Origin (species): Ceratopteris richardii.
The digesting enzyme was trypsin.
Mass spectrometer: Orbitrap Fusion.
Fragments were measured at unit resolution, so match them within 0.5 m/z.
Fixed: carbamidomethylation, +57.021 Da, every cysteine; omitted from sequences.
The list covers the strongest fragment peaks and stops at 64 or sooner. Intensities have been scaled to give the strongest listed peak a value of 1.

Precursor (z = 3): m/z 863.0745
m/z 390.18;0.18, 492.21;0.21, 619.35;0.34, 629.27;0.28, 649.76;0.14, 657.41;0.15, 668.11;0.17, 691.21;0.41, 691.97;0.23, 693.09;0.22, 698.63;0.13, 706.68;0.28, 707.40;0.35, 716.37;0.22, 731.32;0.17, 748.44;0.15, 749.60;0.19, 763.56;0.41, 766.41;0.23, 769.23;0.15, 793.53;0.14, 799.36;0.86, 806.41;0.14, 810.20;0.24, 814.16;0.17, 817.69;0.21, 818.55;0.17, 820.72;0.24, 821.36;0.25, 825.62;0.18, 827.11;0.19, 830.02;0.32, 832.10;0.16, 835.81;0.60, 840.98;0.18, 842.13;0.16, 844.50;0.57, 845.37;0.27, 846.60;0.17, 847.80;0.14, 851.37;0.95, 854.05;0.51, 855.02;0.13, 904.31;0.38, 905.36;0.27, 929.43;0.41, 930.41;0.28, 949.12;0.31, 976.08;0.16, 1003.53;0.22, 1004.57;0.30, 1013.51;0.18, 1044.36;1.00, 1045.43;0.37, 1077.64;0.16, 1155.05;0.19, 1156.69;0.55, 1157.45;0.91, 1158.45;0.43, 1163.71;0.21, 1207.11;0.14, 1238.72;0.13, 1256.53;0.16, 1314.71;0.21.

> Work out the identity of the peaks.
390.18: y3 | 619.35: y5 | 766.41: y6 | 929.43: y7 | 1044.36: y8 | 1157.45: y9 | 1256.53: y10 | 949.12: y16(2+) | 1077.64: y18(2+) | 1156.69: y20(2+) | 691.21: b6 | 830.02: b15(2+) | 1163.71: b20(2+) | 1207.11: b21(2+) | 657.41: b12-H2O(2+) | 763.56: b14-H2O(2+) | 976.08: b17-H2O(2+) | 930.41: y7 M+1 | 1045.43: y8 M+1 | 1158.45: y9 M+1

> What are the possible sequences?
QFGTEQGKPETQVIDYM[Oxidation]TQQSR, 99%

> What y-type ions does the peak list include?
y3, y5, y6, y7, y8, y9, y10, y16, y18 and y20.

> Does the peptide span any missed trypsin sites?
Missed cleavages: none.

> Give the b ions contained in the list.
b6, b15, b20 and b21.